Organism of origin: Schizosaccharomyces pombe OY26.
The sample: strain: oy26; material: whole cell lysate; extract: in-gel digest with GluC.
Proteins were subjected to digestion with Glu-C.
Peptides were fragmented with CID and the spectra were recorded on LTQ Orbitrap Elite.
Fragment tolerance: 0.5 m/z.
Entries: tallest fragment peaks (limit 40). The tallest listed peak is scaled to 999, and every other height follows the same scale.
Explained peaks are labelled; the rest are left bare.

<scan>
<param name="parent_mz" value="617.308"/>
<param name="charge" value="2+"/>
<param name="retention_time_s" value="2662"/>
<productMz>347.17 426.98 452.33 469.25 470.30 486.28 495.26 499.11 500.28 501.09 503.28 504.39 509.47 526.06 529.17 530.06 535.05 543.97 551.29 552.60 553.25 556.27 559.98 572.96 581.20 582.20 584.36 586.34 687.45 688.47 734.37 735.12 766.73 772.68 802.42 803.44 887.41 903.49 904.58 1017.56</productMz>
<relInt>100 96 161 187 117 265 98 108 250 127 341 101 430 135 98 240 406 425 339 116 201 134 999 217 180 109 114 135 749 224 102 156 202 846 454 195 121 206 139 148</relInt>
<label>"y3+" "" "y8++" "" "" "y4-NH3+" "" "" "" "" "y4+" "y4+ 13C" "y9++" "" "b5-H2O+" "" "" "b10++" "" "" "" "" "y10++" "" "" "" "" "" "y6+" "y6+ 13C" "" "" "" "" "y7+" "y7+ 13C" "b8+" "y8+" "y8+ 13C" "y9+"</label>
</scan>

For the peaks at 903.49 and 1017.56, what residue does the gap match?
Gap 114.07: asparagine (N), residue mass 114.04.

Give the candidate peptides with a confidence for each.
{"DTNTDALRKAE": "99%"}

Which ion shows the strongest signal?
Ion y10++ is the peak at m/z 559.98: the last 10 residues (TNTDALRKAE), charge 2+.

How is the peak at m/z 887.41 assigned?
Peak at m/z 887.41, assigned b8+: the first 8 residues (DTNTDALR), charge 1+.

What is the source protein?
Ribosome-associated molecular chaperone sks2 (sks2, Q10284), residues 588 to 598.